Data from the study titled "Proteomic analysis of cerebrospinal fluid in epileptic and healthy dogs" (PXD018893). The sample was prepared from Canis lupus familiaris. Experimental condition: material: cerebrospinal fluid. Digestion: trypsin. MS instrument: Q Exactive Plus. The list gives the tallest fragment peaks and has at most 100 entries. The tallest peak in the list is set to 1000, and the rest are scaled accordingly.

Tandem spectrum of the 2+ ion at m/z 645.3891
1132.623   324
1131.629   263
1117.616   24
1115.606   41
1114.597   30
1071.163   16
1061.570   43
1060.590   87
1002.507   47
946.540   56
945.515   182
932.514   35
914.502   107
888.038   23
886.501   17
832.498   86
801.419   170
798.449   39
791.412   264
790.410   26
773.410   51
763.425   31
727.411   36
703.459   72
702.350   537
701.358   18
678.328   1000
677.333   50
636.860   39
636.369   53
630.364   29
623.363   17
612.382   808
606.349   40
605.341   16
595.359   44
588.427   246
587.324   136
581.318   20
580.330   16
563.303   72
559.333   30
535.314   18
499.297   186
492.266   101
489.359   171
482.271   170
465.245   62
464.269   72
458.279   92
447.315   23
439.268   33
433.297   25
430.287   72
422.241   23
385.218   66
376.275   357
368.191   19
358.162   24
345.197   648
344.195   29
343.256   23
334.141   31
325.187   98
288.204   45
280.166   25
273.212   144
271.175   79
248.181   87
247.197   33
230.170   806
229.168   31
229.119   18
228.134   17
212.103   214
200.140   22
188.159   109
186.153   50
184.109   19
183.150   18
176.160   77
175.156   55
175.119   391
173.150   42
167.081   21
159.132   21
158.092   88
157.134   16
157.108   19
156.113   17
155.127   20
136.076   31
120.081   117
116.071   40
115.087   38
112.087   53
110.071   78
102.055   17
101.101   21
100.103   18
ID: [TMT6plex]-DLEDVLK[TMT6plex] - 99%
PTMs: a TMT 6/10/11-plex tag on the N-terminus and a TMT 6/10/11-plex tag on K7
Elemental formula: C52[13C]8H102N10[15N]2O18
Calculated mass: 1288.7644 Da
Mass error: -0.6 ppm
Intensity explained: 34%
Cleavages seen: 6 of 6
Precursor neutral mass: 1288.764 Da
Peaks accounted for: 102.055 is E immonium; 230.170 is whole tag; 345.197 is b1; 358.162 is internal LED; 376.275 is y1; 430.287 is a2; 458.279 is b2; 489.359 is y2; 559.333 is a3; 587.324 is b3; 588.427 is y3; 702.350 is b4; 703.459 is y4; 801.419 is b5; 832.498 is y5; 886.501 is a6; 914.502 is b6
Likely also present: [TMT6plex]-DFADIPNLR, 2+, precursor 645.36. Ions: 175.119 is y1; 288.204 is y2; 492.266 is b2; 499.297 is y4; 563.303 is b3; 612.382 is y5; 678.328 is b4; 727.411 is y6; 791.412 is b5; 798.449 is y7; 945.515 is y8; 1002.507 is b7